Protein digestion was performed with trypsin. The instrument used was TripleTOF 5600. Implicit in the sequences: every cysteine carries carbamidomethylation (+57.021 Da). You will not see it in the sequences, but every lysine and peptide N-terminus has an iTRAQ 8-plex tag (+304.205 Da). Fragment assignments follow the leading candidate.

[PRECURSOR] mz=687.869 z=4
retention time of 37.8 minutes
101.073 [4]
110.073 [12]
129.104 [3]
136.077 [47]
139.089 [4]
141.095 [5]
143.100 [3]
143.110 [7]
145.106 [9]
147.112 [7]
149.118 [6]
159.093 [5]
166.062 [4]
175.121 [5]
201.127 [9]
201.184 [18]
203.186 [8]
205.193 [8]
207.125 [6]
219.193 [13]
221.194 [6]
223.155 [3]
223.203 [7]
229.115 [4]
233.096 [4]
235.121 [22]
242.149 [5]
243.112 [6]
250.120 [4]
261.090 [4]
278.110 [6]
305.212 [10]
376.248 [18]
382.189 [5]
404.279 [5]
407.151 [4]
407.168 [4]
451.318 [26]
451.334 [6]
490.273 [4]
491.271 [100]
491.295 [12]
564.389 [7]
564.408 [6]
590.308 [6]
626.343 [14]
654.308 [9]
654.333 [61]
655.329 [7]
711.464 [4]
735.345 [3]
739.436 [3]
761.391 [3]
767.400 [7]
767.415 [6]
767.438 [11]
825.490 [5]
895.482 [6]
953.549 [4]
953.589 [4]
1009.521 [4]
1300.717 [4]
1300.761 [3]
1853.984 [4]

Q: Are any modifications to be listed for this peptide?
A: No.

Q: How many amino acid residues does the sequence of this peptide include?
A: 17 residues in total.

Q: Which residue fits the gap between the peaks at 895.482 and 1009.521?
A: Measured gap 114.039 versus residue mass 114.043: a match to asparagine (N).

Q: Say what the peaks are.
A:
ion	m/z
imm(H)	110.073
imm(Y)	136.077
LQ internal	242.149
NY-CO internal	250.120
NY internal	278.110
whole tag	305.212
b1+	376.248
NYE internal	407.151
y1+	451.318
b2+	491.271
y2+	564.408
a3+	626.343
b3+	654.333
y3+	711.464
b4+	767.415
b5+	895.482
y5+	953.589
b6+	1009.521
y8+	1300.761
y12+	1853.984

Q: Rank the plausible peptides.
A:
#1 ADYLQNYEFPHLQNFIK	secure

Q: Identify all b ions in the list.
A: b1, b2, b3, b4, b5 and b6.

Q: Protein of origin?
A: bis(5'-adenosyl)-triphosphatase (ENPP4, A0ABI7XPS6), residues 38 to 54.